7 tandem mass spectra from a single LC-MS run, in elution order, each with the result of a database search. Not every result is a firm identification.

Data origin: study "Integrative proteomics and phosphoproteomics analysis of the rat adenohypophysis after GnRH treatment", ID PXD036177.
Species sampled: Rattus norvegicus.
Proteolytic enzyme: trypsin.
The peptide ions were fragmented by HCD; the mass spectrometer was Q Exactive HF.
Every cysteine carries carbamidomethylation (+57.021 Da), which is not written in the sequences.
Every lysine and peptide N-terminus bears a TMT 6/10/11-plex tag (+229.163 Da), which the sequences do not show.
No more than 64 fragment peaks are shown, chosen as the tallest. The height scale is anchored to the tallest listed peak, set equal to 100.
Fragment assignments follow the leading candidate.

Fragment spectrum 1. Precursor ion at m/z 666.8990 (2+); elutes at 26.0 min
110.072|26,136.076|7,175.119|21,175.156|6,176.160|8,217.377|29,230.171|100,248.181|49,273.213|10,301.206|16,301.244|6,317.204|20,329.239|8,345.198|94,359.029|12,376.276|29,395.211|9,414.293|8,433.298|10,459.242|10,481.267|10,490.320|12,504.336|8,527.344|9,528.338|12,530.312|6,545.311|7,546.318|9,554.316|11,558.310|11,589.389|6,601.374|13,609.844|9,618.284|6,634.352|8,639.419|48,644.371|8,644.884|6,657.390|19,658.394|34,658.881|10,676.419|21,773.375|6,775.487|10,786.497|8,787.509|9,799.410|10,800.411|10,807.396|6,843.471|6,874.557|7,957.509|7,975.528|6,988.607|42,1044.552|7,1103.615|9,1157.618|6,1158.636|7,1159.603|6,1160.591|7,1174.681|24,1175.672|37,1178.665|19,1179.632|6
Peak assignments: 230.17: cleaved tag, 345.20: b1, 988.61: y7, 658.39: precursor-NH3(2+), 376.28: y1, 676.42: y4, 317.20: a1, 490.32: y2, 558.31: b3, 775.49: y5, 459.24: b2, 874.56: y6, 589.39: y3, 843.47: b6, 530.31: a3
Proposed peptides:
* N[+0.9840]NVVSVNK - near certain
Calculated monoisotopic mass: 1331.7815 Da
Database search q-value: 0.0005
Residues whose order the peaks leave open: none

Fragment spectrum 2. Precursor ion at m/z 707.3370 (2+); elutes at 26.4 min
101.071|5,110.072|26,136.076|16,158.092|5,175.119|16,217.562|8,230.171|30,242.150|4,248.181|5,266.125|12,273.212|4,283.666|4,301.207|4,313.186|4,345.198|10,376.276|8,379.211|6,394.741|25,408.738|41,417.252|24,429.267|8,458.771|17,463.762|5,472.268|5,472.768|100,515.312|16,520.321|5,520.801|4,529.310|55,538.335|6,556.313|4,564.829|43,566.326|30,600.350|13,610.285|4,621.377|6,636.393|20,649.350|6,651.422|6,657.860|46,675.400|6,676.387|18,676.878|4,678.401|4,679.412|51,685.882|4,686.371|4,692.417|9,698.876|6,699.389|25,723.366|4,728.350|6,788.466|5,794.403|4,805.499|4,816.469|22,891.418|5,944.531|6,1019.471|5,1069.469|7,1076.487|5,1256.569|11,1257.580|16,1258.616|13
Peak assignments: 230.17: cleaved tag, 175.12: y1, 136.08: immonium Y, 345.20: b1, 1069.47: y8, 728.35: b4, 101.07: immonium Q, 891.42: b5, 158.09: y1-NH3, 1076.49: b7, 1019.47: b6
Proposed peptides:
* N[+0.9840]YYGYQGYR - likely

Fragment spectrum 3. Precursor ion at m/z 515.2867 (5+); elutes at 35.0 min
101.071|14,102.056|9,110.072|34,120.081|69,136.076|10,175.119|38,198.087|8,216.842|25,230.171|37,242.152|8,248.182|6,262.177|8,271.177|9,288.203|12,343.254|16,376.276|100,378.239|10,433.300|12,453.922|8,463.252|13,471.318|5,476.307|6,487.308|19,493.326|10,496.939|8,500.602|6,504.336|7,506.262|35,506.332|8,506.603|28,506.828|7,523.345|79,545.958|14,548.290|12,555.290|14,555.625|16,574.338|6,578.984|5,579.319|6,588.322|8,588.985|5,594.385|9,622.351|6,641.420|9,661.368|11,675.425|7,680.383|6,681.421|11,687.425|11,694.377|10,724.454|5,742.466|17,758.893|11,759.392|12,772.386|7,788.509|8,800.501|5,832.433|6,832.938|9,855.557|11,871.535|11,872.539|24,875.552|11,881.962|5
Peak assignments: 376.28: y1, 523.35: y2, 120.08: immonium F, 230.17: cleaved tag, 506.26: b12(3+), 110.07: immonium H, 555.63: b13(3+) iso1, 555.29: b13(3+), 101.07: immonium Q, 463.25: b11(3+), 759.39: y12-NH3(2+), 681.42: y4, 758.89: b12(2+), 661.37: y9(2+), 694.38: b11(2+), 594.39: y3, 102.06: immonium E, 832.94: b13(2+) iso1, 262.18: y2(2+), 588.32: b14(3+), 832.43: b13(2+), 476.31: b2, 881.96: b14(2+)
Proposed peptides:
* FVHTSVHGVGHEFVQSAFK as its M+1 isotope - near certain
Calculated monoisotopic mass: 2570.3800 Da
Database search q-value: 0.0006
Residues whose order the peaks leave open: F1-V2, H3-G10

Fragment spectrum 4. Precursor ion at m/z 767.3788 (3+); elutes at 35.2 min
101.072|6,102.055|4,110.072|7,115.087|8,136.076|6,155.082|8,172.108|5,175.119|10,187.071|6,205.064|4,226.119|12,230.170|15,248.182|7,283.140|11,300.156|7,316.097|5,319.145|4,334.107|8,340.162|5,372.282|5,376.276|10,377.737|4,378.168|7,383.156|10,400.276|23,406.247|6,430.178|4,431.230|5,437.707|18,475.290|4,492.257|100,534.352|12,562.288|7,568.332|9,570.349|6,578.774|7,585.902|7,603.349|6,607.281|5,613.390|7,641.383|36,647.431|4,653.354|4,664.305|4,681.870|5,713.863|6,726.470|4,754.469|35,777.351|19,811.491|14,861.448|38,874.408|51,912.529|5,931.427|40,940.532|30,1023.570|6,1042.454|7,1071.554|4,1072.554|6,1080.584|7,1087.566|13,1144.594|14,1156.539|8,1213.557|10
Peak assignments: 492.26: y4, 874.41: y8, 931.43: y9, 641.38: b5, 754.47: b6, 940.53: b8, 400.28: b2, 777.35: y7, 437.71: y8(2+), 230.17: cleaved tag, 1144.59: b10, 811.49: b7, 1087.57: b9, 226.12: internal PQ, 283.14: internal GPQ, 383.16: internal PP[+15.9949]GD, 175.12: y1, 1213.56: y12, 1156.54: y11, 334.11: internal GEM[+15.9949], 155.08: internal GP, 613.39: a5, 1080.58: b10-CH4SO, 578.77: y11(2+), 1042.45: y10-NH3, 300.16: internal LGE, 101.07: immonium Q, 1023.57: b9-CH4SO, 187.07: internal GE, 570.35: b4, 372.28: a2, 607.28: y5, 316.10: internal GEM[+15.9949]-H2O, 340.16: internal GPQG, 664.31: y6, 102.06: immonium E, 430.18: internal M[+15.9949]GPQ, 726.47: a6, 205.06: internal M[+15.9949]G
Proposed peptides:
* GLP[+15.9949]GALGEM[+15.9949]GPQGPP[+15.9949]GDP[+15.9949]GFR - likely

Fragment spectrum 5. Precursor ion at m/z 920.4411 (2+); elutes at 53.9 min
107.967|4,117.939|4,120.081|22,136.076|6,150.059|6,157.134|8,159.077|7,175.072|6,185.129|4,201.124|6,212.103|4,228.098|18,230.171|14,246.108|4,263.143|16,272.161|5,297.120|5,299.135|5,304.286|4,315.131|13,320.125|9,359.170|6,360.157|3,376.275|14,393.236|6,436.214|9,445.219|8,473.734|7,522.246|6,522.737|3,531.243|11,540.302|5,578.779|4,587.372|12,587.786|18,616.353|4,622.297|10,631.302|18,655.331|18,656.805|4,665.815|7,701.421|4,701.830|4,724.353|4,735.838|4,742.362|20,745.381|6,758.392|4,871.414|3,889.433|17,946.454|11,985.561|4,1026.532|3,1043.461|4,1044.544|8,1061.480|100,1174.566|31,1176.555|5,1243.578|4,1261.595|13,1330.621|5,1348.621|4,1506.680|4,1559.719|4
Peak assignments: 1061.48: b7, 1174.57: b8, 120.08: immonium F, 742.36: b4, 228.10: internal SSA-H2O, 655.33: b3, 889.43: b5, 263.14: y2, 230.17: cleaved tag, 1261.60: b9, 946.45: b6, 320.13: internal FGD, 157.13: internal AI-CO, 159.08: internal SA, 201.12: internal LS, 150.06: y1, 136.08: immonium Y, 175.07: internal SS, 393.24: b1, 540.30: b2, 1330.62: b10-H2O, 272.16: internal SAI, 185.13: internal AI, 1043.46: b7-H2O, 1348.62: b10, 1559.72: b13-H2O, 1243.58: b9-H2O, 724.35: b4-H2O, 246.11: internal SSA, 871.41: b5-H2O
Proposed peptides:
* YFDSFGDLSSASAIM - near certain
Calculated monoisotopic mass: 1838.8600 Da
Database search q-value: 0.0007
Residues whose order the peaks leave open: A11-A13

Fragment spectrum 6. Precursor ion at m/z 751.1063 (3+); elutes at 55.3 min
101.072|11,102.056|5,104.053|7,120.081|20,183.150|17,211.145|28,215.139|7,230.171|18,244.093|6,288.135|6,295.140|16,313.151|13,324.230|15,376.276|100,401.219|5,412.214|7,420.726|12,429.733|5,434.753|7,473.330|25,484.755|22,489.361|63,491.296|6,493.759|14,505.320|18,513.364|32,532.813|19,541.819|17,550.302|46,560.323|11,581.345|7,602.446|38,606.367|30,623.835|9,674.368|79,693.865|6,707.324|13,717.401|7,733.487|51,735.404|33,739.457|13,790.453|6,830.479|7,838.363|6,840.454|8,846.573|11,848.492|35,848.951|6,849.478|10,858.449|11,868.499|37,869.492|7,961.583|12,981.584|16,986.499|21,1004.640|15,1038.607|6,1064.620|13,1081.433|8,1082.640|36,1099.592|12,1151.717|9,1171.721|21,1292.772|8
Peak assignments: 376.28: y1, 674.37: b5, 489.36: y2, 733.49: y4, 602.45: y3, 986.50: b8, 120.08: immonium F, 230.17: cleaved tag, 295.14: internal PSQ-H2O, 1004.64: y7, 313.15: internal PSQ, 1099.59: b9, 560.32: b4, 101.07: immonium Q, 858.45: b7, 846.57: y5, 1151.72: y8, 840.45: b7-H2O, 104.05: immonium M
Proposed peptides:
* ATSANPSQLFGTLMILK as its M+1 isotope - near certain
Calculated monoisotopic mass: 2249.2859 Da
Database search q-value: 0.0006
Residues whose order the peaks leave open: A1-A4, P6-S7, G11-T12

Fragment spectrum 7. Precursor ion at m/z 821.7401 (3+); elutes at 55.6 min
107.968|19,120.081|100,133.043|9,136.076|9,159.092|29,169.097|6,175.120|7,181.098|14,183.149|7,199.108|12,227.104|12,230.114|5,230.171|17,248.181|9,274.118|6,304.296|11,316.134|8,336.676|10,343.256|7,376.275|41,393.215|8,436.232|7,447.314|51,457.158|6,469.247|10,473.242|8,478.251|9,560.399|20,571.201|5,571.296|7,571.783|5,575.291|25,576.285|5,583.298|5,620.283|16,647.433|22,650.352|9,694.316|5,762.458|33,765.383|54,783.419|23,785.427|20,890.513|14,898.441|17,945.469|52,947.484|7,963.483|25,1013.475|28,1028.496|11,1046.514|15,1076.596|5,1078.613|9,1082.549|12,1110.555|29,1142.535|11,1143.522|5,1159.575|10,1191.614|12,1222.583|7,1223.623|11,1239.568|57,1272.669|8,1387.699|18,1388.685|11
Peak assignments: 120.08: immonium F, 1239.57: y10, 765.38: b4, 945.47: b6-H2O, 1110.56: b7, 1013.48: y8, 963.48: b6, 783.42: y6, 230.17: cleaved tag, 898.44: y7, 620.28: y10(2+), 181.10: internal PT-H2O, 199.11: internal PT, 227.10: internal PE, 1223.62: b8, 650.35: b3, 133.04: immonium C(cam), 175.12: y1, 343.26: b1, 436.23: y3, 457.16: internal PEN[+0.9840]D, 583.30: y4
Proposed peptides:
* LFCDPTFLPEN[+0.9840]DSLFFNR as its M+1 isotope - very likely
Calculated monoisotopic mass: 2461.1827 Da
Residues whose order the peaks leave open: F2-C3, P5-T6, P9-E10, S13-L14, F16-N17